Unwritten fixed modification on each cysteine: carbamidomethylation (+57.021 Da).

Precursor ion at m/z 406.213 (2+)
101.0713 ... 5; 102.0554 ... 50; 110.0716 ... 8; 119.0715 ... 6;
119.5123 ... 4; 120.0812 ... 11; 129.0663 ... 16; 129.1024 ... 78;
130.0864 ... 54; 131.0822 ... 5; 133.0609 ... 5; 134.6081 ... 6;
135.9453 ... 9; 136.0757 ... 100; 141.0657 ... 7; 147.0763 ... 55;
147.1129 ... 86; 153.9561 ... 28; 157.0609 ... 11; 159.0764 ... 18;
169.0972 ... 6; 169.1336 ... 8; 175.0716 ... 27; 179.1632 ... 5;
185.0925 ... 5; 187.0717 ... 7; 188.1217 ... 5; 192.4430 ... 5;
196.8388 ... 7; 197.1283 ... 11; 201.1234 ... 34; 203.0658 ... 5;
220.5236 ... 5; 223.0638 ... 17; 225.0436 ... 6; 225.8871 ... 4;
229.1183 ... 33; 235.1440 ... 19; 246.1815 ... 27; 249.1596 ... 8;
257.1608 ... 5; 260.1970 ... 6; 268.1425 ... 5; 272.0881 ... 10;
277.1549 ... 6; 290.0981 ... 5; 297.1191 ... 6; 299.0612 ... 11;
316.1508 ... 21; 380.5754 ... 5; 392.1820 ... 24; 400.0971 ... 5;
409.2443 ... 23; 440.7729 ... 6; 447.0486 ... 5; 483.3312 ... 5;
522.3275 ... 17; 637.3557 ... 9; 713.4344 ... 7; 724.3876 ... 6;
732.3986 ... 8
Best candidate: SSDIYVK 99%
Modifications: none; Chemical formula: C36H58N8O13; Theoretical neutral mass: 810.4123 Da; Cleavages seen: 6 of 6; From protein: Fer-1-like protein 4 (Fer1l4, A3KGK3); Location: 1716-1722; Species: Mus musculus; Precursor neutral mass: 810.411 Da; Order not fixed by the main ion series: none
Peaks accounted for: Y immonium = 136.0757, y1 = 147.1129, y1-18 = 129.1024, a2 = 147.0763, y1-17 = 130.0864, int(DI-28) = 201.1234, int(DI) = 229.1183, y2 = 246.1815, b2 = 175.0716, int(DIY) = 392.1820, y3 = 409.2443, int(SDI) = 316.1508, y4 = 522.3275, b2-18 = 157.0609, b3-18 = 272.0881, y5 = 637.3557, int(IY-28) = 249.1596, int(IY) = 277.1549, y6 = 724.3876, b3 = 290.0981, int(SD) = 203.0658

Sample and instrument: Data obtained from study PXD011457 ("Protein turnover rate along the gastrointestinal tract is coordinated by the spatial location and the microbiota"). The sample was taken from Mus musculus. Digestion of the proteins employed trypsin. Method used for fragmentation: HCD.